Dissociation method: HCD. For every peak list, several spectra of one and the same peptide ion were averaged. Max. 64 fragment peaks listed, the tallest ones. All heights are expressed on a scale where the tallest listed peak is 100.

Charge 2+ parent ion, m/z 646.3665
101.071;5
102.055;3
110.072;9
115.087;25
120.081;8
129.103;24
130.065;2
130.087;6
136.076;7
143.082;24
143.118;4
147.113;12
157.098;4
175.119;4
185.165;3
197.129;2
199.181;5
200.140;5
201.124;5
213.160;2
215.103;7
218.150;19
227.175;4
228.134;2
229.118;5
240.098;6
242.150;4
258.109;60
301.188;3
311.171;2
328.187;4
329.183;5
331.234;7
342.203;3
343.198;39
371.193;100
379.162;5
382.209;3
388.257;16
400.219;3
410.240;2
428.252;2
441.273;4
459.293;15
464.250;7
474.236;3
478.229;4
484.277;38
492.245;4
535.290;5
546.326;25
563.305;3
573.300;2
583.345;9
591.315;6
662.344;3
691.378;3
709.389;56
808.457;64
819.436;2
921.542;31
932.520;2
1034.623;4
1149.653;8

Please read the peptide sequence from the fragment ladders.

From precursor m/z 646.3665 and charge 2+, the neutral mass comes to 1290.718 Da.

From the C-terminus, the y series, with water plus one proton (19.018) as its origin:
y1 147.113: +128.095 = K
y2 218.150: +71.037 = A
y3 331.234: +113.084 = L/I
y4 388.257: +57.023 = G
y5 459.293: +71.036 = A
y6 546.326: +87.033 = S
y7 709.389: +163.063 = Y
y8 808.457: +99.068 = V
y9 921.542: +113.085 = L/I
y10 1034.623: +113.081 = L/I
y11 1149.653: +115.030 = D
Final y -> MH+: 142.07 = a gap consistent with A + A

Reading the b ions from the N-terminus, with a proton (1.007) as the start:
b? 143.082: +142.075 = a gap consistent with A + A
b? 258.109: +115.027 = D
b? 371.193: +113.084 = L/I
b? 484.277: +113.084 = L/I
b? 583.345: +99.068 = V

From these steps alone: [142.075 Da]DLLVYSAGLAK. Leu and Ile weigh the same, so both are written L.

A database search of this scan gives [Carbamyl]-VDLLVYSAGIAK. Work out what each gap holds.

The gap of 142.075 is [Carbamyl]-V, calculated 142.074.
Calculated mass 1290.718 Da; observed 1290.718 Da.

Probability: 0.99
Marked peaks:
ion	m/z
y1	147.113
y2	218.150
y3	331.234
y4	388.257
y5	459.293
y6	546.326
y7	709.389
y8	808.457
y9	921.542
y10	1034.623
y11	1149.653
b1	143.082
b2	258.109
b3	371.193
b4	484.277
b5	583.345
y1-H2O	129.103
y1-NH3	130.087
y2-H2O	200.140
y2-NH3	201.124
y7-H2O	691.378
b2-H2O	240.098
a1	115.087
a3	343.198
internal-LV-CO	185.165
internal-LL-CO	199.181
internal-LV	213.160
internal-LL	227.175
internal-DL	229.118
internal-AGI	242.150
internal-SAGI	329.183
internal-DLL	342.203
internal-YSAG	379.162
internal-DLLV	441.273
immonium Y	136.076